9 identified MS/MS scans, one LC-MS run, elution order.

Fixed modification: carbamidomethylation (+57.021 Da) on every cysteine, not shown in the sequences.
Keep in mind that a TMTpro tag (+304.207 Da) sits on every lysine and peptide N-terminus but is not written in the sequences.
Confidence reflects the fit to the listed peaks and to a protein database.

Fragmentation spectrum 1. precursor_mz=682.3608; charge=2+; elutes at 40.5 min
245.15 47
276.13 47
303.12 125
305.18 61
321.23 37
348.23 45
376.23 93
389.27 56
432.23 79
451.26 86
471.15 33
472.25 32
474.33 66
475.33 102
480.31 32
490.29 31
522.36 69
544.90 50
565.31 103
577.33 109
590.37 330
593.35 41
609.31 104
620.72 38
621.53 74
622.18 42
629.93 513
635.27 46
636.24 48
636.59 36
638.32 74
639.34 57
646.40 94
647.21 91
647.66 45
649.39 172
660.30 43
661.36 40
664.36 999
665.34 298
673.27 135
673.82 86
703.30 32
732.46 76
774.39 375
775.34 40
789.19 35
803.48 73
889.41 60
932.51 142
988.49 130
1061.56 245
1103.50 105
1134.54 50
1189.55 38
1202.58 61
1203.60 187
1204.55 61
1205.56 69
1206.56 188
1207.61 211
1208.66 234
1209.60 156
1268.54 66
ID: AVDAAAEEQR
ID confidence: almost certain
Cleavages seen: 9 of 9
Protein's organism: Streptomyces formicae
Annotated peaks:
245.15 47 ?
276.13 47 ?
303.12 125 y2
305.18 61 ?
321.23 37 ?
348.23 45 a1
376.23 93 b1
389.27 56 ?
432.23 79 y3
451.26 86 ?
471.15 33 ?
472.25 32 ?
474.33 66 ?
475.33 102 b2
480.31 32 ?
490.29 31 ?
522.36 69 ?
544.90 50 ?
565.31 103 ?
577.33 109 ?
590.37 330 b3
593.35 41 ?
609.31 104 ?
620.72 38 ?
621.53 74 ?
622.18 42 ?
629.93 513 ?
635.27 46 ?
636.24 48 ?
636.59 36 ?
638.32 74 ?
639.34 57 ?
646.40 94 ?
647.21 91 ?
647.66 45 ?
649.39 172 ?
660.30 43 ?
661.36 40 b4
664.36 999 ?
665.34 298 ?
673.27 135 precursor-18^2
673.82 86 ?
703.30 32 y6
732.46 76 b5
774.39 375 y7
775.34 40 y7 isotope
789.19 35 ?
803.48 73 b6
889.41 60 y8
932.51 142 b7
988.49 130 y9
1061.56 245 b8
1103.50 105 ?
1134.54 50 ?
1189.55 38 b9
1202.58 61 ?
1203.60 187 ?
1204.55 61 ?
1205.56 69 ?
1206.56 188 ?
1207.61 211 ?
1208.66 234 ?
1209.60 156 ?
1268.54 66 ?

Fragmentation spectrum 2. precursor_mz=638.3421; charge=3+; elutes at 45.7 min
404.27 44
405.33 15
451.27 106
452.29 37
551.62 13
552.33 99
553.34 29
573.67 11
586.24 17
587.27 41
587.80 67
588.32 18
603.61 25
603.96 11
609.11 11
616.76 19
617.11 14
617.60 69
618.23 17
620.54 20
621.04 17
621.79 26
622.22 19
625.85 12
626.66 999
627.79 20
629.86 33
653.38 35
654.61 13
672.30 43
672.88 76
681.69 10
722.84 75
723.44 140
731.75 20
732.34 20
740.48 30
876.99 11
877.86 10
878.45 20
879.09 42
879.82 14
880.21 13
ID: VPNEQDDASTTK
ID confidence: highly likely
Cleavages seen: 5 of 11
Protein's organism: Streptomyces formicae
Annotated peaks:
404.27 44 b1
405.33 15 b1 isotope
451.27 106 y1
452.29 37 y1 isotope
551.62 13 ?
552.33 99 y2
553.34 29 y2 isotope
573.67 11 ?
586.24 17 ?
587.27 41 ?
587.80 67 ?
588.32 18 ?
603.61 25 ?
603.96 11 ?
609.11 11 ?
616.76 19 ?
617.11 14 ?
617.60 69 ?
618.23 17 ?
620.54 20 ?
621.04 17 ?
621.79 26 b9-18^2
622.22 19 ?
625.85 12 ?
626.66 999 ?
627.79 20 ?
629.86 33 ?
653.38 35 y3
654.61 13 ?
672.30 43 b10-18^2
672.88 76 ?
681.69 10 ?
722.84 75 b11-18^2
723.44 140 ?
731.75 20 ?
732.34 20 ?
740.48 30 y4
876.99 11 ?
877.86 10 ?
878.45 20 ?
879.09 42 ?
879.82 14 ?
880.21 13 ?

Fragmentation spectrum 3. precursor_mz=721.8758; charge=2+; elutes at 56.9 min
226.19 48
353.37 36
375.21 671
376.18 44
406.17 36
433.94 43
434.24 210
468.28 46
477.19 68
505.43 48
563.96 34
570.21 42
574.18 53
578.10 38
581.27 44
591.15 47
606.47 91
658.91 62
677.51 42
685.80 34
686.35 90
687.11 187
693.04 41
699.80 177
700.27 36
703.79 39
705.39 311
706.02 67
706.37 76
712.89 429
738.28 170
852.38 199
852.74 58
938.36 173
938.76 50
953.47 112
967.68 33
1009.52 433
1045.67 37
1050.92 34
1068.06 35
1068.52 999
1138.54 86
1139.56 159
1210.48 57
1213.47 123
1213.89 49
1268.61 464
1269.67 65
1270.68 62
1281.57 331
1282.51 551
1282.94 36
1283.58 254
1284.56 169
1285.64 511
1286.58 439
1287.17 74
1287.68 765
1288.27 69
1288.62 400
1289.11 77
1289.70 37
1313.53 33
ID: EATVFTDAER
ID confidence: almost certain
Cleavages seen: 9 of 9
Annotated peaks:
226.19 48 ?
353.37 36 ?
375.21 671 y3
376.18 44 y3 isotope
406.17 36 a1
433.94 43 ?
434.24 210 b1
468.28 46 ?
477.19 68 a2
505.43 48 ?
563.96 34 ?
570.21 42 ?
574.18 53 y5-17
578.10 38 ?
581.27 44 ?
591.15 47 ?
606.47 91 b3
658.91 62 ?
677.51 42 a4
685.80 34 ?
686.35 90 ?
687.11 187 ?
693.04 41 ?
699.80 177 ?
700.27 36 ?
703.79 39 ?
705.39 311 b4
706.02 67 ?
706.37 76 ?
712.89 429 precursor-18^2
738.28 170 y6
852.38 199 b5
852.74 58 ?
938.36 173 y8
938.76 50 ?
953.47 112 b6
967.68 33 ?
1009.52 433 y9
1045.67 37 ?
1050.92 34 ?
1068.06 35 ?
1068.52 999 b7
1138.54 86 ?
1139.56 159 b8
1210.48 57 ?
1213.47 123 ?
1213.89 49 ?
1268.61 464 b9
1269.67 65 b9 isotope
1270.68 62 ?
1281.57 331 ?
1282.51 551 ?
1282.94 36 ?
1283.58 254 ?
1284.56 169 ?
1285.64 511 ?
1286.58 439 ?
1287.17 74 ?
1287.68 765 ?
1288.27 69 ?
1288.62 400 ?
1289.11 77 ?
1289.70 37 ?
1313.53 33 ?

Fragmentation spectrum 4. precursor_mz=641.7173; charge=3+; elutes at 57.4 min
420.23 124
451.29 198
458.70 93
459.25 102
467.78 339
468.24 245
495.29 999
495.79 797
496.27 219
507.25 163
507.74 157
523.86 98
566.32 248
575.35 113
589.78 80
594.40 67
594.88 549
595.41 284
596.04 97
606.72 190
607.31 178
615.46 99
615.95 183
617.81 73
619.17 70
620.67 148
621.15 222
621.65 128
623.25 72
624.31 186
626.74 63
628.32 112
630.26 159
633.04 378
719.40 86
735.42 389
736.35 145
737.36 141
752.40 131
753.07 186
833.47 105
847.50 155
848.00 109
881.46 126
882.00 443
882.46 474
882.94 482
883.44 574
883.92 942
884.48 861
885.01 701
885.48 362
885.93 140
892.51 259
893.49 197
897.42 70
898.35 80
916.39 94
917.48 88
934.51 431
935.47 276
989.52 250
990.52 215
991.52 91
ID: DSLDAAYKK
ID confidence: highly likely
Cleavages seen: 5 of 8
Protein's organism: Streptomyces formicae
Annotated peaks:
420.23 124 b1
451.29 198 y1
458.70 93 ?
459.25 102 ?
467.78 339 ?
468.24 245 ?
495.29 999 ?
495.79 797 ?
496.27 219 ?
507.25 163 b2
507.74 157 ?
523.86 98 ?
566.32 248 ?
575.35 113 ?
589.78 80 ?
594.40 67 ?
594.88 549 y5^2
595.41 284 ?
596.04 97 ?
606.72 190 ?
607.31 178 ?
615.46 99 ?
615.95 183 ?
617.81 73 ?
619.17 70 ?
620.67 148 ?
621.15 222 ?
621.65 128 ?
623.25 72 ?
624.31 186 ?
626.74 63 ?
628.32 112 ?
630.26 159 ?
633.04 378 ?
719.40 86 ?
735.42 389 b4
736.35 145 b4 isotope
737.36 141 ?
752.40 131 y8^2
753.07 186 ?
833.47 105 ?
847.50 155 ?
848.00 109 ?
881.46 126 ?
882.00 443 ?
882.46 474 ?
882.94 482 ?
883.44 574 ?
883.92 942 y2
884.48 861 ?
885.01 701 ?
885.48 362 ?
885.93 140 ?
892.51 259 ?
893.49 197 ?
897.42 70 ?
898.35 80 ?
916.39 94 ?
917.48 88 ?
934.51 431 ?
935.47 276 ?
989.52 250 ?
990.52 215 ?
991.52 91 ?

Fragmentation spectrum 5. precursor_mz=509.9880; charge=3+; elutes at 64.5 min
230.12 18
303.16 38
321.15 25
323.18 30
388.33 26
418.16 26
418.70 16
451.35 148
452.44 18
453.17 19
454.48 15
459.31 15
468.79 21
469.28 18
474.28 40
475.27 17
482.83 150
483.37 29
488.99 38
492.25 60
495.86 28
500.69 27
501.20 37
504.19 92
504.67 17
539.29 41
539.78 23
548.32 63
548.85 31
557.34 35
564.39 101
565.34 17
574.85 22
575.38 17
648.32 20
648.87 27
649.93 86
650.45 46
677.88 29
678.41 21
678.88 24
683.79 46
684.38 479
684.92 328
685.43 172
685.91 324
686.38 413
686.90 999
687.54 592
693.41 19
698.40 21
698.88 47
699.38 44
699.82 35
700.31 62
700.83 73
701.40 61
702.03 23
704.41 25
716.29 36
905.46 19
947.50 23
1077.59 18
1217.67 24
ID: RIFNELK
ID confidence: highly likely
Cleavages seen: 2 of 6
Protein's organism: Streptomyces formicae
Annotated peaks:
230.12 18 ?
303.16 38 ?
321.15 25 ?
323.18 30 ?
388.33 26 ?
418.16 26 ?
418.70 16 ?
451.35 148 y1
452.44 18 y1 isotope
453.17 19 ?
454.48 15 ?
459.31 15 ?
468.79 21 ?
469.28 18 ?
474.28 40 ?
475.27 17 ?
482.83 150 b5^2
483.37 29 ?
488.99 38 ?
492.25 60 ?
495.86 28 ?
500.69 27 ?
501.20 37 ?
504.19 92 precursor-18^3
504.67 17 ?
539.29 41 b6^2
539.78 23 ?
548.32 63 ?
548.85 31 ?
557.34 35 b2-17
564.39 101 y2
565.34 17 y2 isotope
574.85 22 ?
575.38 17 ?
648.32 20 ?
648.87 27 ?
649.93 86 ?
650.45 46 ?
677.88 29 ?
678.41 21 ?
678.88 24 ?
683.79 46 ?
684.38 479 ?
684.92 328 ?
685.43 172 ?
685.91 324 ?
686.38 413 ?
686.90 999 ?
687.54 592 ?
693.41 19 ?
698.40 21 ?
698.88 47 ?
699.38 44 ?
699.82 35 ?
700.31 62 ?
700.83 73 ?
701.40 61 ?
702.03 23 ?
704.41 25 b3-17
716.29 36 ?
905.46 19 ?
947.50 23 ?
1077.59 18 b6
1217.67 24 ?

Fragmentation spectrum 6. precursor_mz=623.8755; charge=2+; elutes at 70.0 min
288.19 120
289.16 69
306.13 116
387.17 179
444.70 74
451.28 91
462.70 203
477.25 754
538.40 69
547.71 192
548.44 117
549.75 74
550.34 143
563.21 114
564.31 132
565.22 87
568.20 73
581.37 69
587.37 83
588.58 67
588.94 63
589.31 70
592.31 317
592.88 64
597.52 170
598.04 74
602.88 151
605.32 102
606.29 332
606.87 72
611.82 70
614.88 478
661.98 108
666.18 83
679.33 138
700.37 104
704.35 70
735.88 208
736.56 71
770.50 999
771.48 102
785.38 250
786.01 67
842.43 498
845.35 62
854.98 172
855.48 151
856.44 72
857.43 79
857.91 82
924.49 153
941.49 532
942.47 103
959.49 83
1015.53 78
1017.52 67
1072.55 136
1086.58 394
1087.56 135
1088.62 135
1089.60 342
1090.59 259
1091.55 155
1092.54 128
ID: GDGLGIAALR
ID confidence: highly likely
Cleavages seen: 4 of 9
Annotated peaks:
288.19 120 y2
289.16 69 ?
306.13 116 ?
387.17 179 ?
444.70 74 ?
451.28 91 ?
462.70 203 ?
477.25 754 b2
538.40 69 ?
547.71 192 ?
548.44 117 ?
549.75 74 ?
550.34 143 ?
563.21 114 ?
564.31 132 ?
565.22 87 ?
568.20 73 ?
581.37 69 ?
587.37 83 ?
588.58 67 ?
588.94 63 ?
589.31 70 ?
592.31 317 ?
592.88 64 ?
597.52 170 ?
598.04 74 ?
602.88 151 ?
605.32 102 ?
606.29 332 ?
606.87 72 ?
611.82 70 ?
614.88 478 precursor-18^2
661.98 108 ?
666.18 83 ?
679.33 138 ?
700.37 104 ?
704.35 70 b5
735.88 208 ?
736.56 71 ?
770.50 999 y8
771.48 102 y8 isotope
785.38 250 ?
786.01 67 ?
842.43 498 ?
845.35 62 ?
854.98 172 ?
855.48 151 ?
856.44 72 ?
857.43 79 ?
857.91 82 ?
924.49 153 ?
941.49 532 b8-18
942.47 103 b8-18 isotope
959.49 83 b8
1015.53 78 ?
1017.52 67 ?
1072.55 136 b9
1086.58 394 ?
1087.56 135 ?
1088.62 135 ?
1089.60 342 ?
1090.59 259 ?
1091.55 155 ?
1092.54 128 ?

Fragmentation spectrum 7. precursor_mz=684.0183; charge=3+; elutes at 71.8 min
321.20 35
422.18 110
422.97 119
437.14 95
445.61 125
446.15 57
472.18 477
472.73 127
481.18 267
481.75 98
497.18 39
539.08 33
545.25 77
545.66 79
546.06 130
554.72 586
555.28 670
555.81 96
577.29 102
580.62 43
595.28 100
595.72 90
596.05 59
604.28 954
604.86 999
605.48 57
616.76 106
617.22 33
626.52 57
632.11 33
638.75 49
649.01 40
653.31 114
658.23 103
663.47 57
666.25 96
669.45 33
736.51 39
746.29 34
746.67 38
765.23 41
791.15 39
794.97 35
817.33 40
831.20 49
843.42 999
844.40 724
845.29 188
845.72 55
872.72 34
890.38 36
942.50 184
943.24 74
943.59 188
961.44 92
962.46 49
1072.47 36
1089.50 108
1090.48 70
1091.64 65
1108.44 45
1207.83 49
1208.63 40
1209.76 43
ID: TGNPDTAFVPDEIVDR
ID confidence: highly likely
Cleavages seen: 6 of 15
Protein's organism: Streptomyces formicae
Annotated peaks:
321.20 35 ?
422.18 110 y7^2
422.97 119 ?
437.14 95 ?
445.61 125 ?
446.15 57 ?
472.18 477 y8^2
472.73 127 ?
481.18 267 ?
481.75 98 ?
497.18 39 ?
539.08 33 ?
545.25 77 y9^2
545.66 79 ?
546.06 130 ?
554.72 586 ?
555.28 670 b8^2
555.81 96 ?
577.29 102 b3
580.62 43 ?
595.28 100 b9-18^2
595.72 90 ?
596.05 59 ?
604.28 954 b9^2
604.86 999 ?
605.48 57 ?
616.76 106 ?
617.22 33 ?
626.52 57 ?
632.11 33 ?
638.75 49 ?
649.01 40 ?
653.31 114 b10^2
658.23 103 ?
663.47 57 ?
666.25 96 ?
669.45 33 ?
736.51 39 ?
746.29 34 y6
746.67 38 ?
765.23 41 ?
791.15 39 ?
794.97 35 ?
817.33 40 ?
831.20 49 ?
843.42 999 y7
844.40 724 ?
845.29 188 ?
845.72 55 ?
872.72 34 ?
890.38 36 b6
942.50 184 y8
943.24 74 ?
943.59 188 b7-18
961.44 92 b7
962.46 49 b7 isotope
1072.47 36 ?
1089.50 108 y9
1090.48 70 y9 isotope
1091.64 65 ?
1108.44 45 b8
1207.83 49 ?
1208.63 40 ?
1209.76 43 ?

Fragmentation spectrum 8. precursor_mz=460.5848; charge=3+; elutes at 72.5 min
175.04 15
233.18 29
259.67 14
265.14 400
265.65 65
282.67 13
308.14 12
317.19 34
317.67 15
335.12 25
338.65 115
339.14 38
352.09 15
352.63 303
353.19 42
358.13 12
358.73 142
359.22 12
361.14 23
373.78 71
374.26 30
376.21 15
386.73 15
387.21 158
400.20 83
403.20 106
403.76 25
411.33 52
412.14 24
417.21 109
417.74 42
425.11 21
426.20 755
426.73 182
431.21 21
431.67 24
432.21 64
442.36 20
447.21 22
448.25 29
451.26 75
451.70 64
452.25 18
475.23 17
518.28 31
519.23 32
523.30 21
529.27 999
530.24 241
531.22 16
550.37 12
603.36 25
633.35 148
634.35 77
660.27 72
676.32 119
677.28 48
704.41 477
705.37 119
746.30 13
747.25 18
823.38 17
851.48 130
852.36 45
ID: AAADAFPAWR
ID confidence: almost certain
Cleavages seen: 8 of 9
Protein's organism: Streptomyces formicae
Annotated peaks:
175.04 15 ?
233.18 29 ?
259.67 14 ?
265.14 400 y4^2
265.65 65 ?
282.67 13 ?
308.14 12 ?
317.19 34 ?
317.67 15 ?
335.12 25 ?
338.65 115 y5^2
339.14 38 ?
352.09 15 ?
352.63 303 b5^2
353.19 42 ?
358.13 12 ?
358.73 142 ?
359.22 12 ?
361.14 23 y2
373.78 71 ?
374.26 30 y6^2
376.21 15 ?
386.73 15 ?
387.21 158 ?
400.20 83 ?
403.20 106 ?
403.76 25 ?
411.33 52 ?
412.14 24 ?
417.21 109 b6-18^2
417.74 42 ?
425.11 21 ?
426.20 755 b6^2
426.73 182 ?
431.21 21 ?
431.67 24 y7^2
432.21 64 y3
442.36 20 ?
447.21 22 b2
448.25 29 ?
451.26 75 ?
451.70 64 ?
452.25 18 ?
475.23 17 ?
518.28 31 b3
519.23 32 ?
523.30 21 ?
529.27 999 y4
530.24 241 y4 isotope
531.22 16 ?
550.37 12 ?
603.36 25 b9^2
633.35 148 b4
634.35 77 b4 isotope
660.27 72 ?
676.32 119 y5
677.28 48 y5 isotope
704.41 477 b5
705.37 119 b5 isotope
746.30 13 ?
747.25 18 ?
823.38 17 ?
851.48 130 b6
852.36 45 b6 isotope

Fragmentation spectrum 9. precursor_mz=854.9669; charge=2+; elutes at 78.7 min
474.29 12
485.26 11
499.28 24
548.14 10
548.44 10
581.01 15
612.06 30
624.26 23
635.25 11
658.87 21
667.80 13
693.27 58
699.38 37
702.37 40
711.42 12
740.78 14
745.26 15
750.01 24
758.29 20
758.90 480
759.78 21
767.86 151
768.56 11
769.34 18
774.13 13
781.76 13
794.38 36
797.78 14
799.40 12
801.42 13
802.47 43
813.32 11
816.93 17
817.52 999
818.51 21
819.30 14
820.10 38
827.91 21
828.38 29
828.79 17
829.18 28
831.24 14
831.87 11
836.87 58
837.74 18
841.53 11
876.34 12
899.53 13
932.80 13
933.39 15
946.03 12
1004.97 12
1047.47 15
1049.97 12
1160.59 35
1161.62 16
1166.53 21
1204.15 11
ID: DQPISTTLSSSLVG
ID confidence: highly likely
Cleavages seen: 3 of 13
Protein's organism: Streptomyces formicae
Annotated peaks:
474.29 12 ?
485.26 11 ?
499.28 24 ?
548.14 10 ?
548.44 10 ?
581.01 15 ?
612.06 30 ?
624.26 23 ?
635.25 11 ?
658.87 21 ?
667.80 13 ?
693.27 58 ?
699.38 37 ?
702.37 40 ?
711.42 12 ?
740.78 14 ?
745.26 15 ?
750.01 24 ?
758.29 20 b4
758.90 480 ?
759.78 21 ?
767.86 151 b12^2
768.56 11 ?
769.34 18 ?
774.13 13 ?
781.76 13 ?
794.38 36 ?
797.78 14 ?
799.40 12 ?
801.42 13 ?
802.47 43 ?
813.32 11 ?
816.93 17 ?
817.52 999 a5
818.51 21 ?
819.30 14 ?
820.10 38 ?
827.91 21 ?
828.38 29 b5-17
828.79 17 ?
829.18 28 ?
831.24 14 ?
831.87 11 ?
836.87 58 ?
837.74 18 ?
841.53 11 ?
876.34 12 ?
899.53 13 ?
932.80 13 ?
933.39 15 ?
946.03 12 ?
1004.97 12 ?
1047.47 15 ?
1049.97 12 ?
1160.59 35 b8
1161.62 16 ?
1166.53 21 ?
1204.15 11 ?

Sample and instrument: Organism of origin: Streptomyces formicae. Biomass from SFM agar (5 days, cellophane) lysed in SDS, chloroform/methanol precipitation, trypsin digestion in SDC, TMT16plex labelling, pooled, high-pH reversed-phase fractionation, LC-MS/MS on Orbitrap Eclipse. Experimental condition: material: whole-cell biomass; medium: SFM agar; time: 5 days growth. The digestion used trypsin. Note that the data were acquired on Orbitrap Eclipse with CID fragmentation. Expect fragment mass errors of up to 0.5 m/z.